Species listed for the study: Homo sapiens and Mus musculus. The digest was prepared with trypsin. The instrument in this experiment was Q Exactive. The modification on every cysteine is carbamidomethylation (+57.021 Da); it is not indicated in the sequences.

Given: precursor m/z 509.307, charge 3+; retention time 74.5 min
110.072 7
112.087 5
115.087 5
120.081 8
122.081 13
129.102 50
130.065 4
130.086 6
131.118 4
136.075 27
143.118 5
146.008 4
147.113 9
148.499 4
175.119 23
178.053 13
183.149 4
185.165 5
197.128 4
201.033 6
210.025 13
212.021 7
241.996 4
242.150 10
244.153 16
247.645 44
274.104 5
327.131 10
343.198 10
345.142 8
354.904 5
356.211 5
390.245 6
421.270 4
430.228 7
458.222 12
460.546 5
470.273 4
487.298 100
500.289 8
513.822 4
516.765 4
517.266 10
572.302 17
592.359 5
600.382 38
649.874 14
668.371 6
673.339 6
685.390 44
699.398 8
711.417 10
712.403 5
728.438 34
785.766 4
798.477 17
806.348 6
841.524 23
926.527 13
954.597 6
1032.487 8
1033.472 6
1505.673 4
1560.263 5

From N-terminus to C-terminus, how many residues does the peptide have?
Length: 14 residues.

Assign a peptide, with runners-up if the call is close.
KVN(deam)GTAIIQLPSKR (high, 98%)

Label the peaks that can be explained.
112.087 -> imm R-NH3 | 175.119 -> y1 | 242.150 -> int. IQ | 244.153 -> y4++ | 274.104 -> int. N(deam)GT | 343.198 -> b3 | 345.142 -> int. N(deam)GTA | 356.211 -> y6-NH3++ | 390.245 -> y3 | 421.270 -> y7++ | 470.273 -> y4-NH3 | 487.298 -> y4 | 572.302 -> b6 | 592.359 -> y11++ | 600.382 -> y5 | 649.874 -> y12++ | 685.390 -> b7 | 711.417 -> y6-NH3 | 728.438 -> y6 | 798.477 -> b8 | 841.524 -> y7 | 926.527 -> b9

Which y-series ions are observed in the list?
y1, y3, y4, y5, y6, y7, y11 and y12.

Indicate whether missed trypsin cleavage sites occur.
2 missed, following K1 and K13.